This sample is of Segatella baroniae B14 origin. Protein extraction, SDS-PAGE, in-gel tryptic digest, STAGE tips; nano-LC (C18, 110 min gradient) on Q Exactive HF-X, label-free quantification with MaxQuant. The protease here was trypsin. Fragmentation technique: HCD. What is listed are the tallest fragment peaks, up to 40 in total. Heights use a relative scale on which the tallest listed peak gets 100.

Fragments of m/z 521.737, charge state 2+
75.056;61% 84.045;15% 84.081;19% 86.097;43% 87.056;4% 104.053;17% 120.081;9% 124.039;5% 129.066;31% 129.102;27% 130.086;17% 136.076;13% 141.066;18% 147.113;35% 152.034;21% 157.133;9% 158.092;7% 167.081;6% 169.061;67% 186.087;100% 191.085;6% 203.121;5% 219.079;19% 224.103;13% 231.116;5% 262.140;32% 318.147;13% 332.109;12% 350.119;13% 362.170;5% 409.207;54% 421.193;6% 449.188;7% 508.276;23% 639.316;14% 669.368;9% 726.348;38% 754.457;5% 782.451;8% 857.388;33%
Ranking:
1. GQMSMVFDK, probability 0.99
PTMs: none
Chemical formula: C44H71N11O14S2
Calculated mass: 1041.4623 Da
Cleavages seen: 7 of 8
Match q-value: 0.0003
Precursor neutral mass: 1041.459 Da
Explained peaks: 186.087 (b2) | 169.061 (b2-NH3) | 409.207 (y3) | 726.348 (y6) | 147.113 (y1) | 857.388 (y7) | 262.140 (y2) | 129.102 (y1-H2O) | 508.276 (y4) | 219.079 (int(MS)) | 84.081 (imm(K-NH3)) | 130.086 (y1-NH3) | 104.053 (imm(M)) | 84.045 (imm(Q-NH3)) | 639.316 (y5) | 350.119 (int(MSM)) | 318.147 (int(SMV)) | 332.109 (int(MSM-H2O)) | 120.081 (imm(F)) | 158.092 (a2) | 449.188 (int(MSMV)) | 191.085 (int(MS-CO)) | 231.116 (int(MV)) | 203.121 (int(MV-CO)) | 362.170 (int(VFD))